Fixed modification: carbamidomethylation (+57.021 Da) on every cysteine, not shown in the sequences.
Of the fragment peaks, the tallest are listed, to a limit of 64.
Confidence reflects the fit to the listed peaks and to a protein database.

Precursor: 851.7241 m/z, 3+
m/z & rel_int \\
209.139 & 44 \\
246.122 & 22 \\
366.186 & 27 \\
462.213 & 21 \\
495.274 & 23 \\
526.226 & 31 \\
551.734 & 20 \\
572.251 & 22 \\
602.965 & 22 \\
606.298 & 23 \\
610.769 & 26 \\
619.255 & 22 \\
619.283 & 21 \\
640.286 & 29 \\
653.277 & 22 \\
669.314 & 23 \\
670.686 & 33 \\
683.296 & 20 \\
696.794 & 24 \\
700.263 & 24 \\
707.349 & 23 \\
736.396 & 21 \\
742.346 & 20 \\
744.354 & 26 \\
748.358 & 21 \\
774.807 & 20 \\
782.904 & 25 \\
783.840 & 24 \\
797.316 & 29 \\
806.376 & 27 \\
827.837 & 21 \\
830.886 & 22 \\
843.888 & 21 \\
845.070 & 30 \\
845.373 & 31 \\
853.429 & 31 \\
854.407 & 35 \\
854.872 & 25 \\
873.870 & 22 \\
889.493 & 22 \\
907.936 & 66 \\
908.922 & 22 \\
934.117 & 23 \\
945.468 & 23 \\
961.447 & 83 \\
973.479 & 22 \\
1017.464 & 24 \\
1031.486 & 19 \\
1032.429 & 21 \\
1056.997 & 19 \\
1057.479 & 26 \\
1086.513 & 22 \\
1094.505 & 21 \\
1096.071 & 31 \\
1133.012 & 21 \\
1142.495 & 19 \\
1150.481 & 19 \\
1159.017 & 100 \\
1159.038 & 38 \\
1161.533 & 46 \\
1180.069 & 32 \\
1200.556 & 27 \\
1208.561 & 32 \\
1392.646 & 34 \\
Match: HVFGGFASCSWEVKPQFQGDNR (fairly confident)
Mods: only the fixed ones
Error: -5.9 ppm
Matched intensity: 22%
Bond coverage: 6 of 21
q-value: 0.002
Protein's organism: Homo sapiens
Measured neutral mass: 2552.150 Da
Residues the ladder does not order: F3-G4, G5-E12, V13-K14, P15-D20, N21-R22
Matched peaks: 209.139 -> a2; 366.186 -> b3-H2O; 572.251 -> y5-NH3; 683.296 -> b12++; 961.447 -> y8; 1032.429 -> b10-H2O; 1056.997 -> y18++; 1133.012 -> b20++; 1159.017 -> y20++; 1208.561 -> y21++

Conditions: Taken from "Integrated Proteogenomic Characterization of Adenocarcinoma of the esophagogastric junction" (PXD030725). Sample from Homo sapiens. Peptides were generated by digestion with trypsin. MS instrument: autoflex.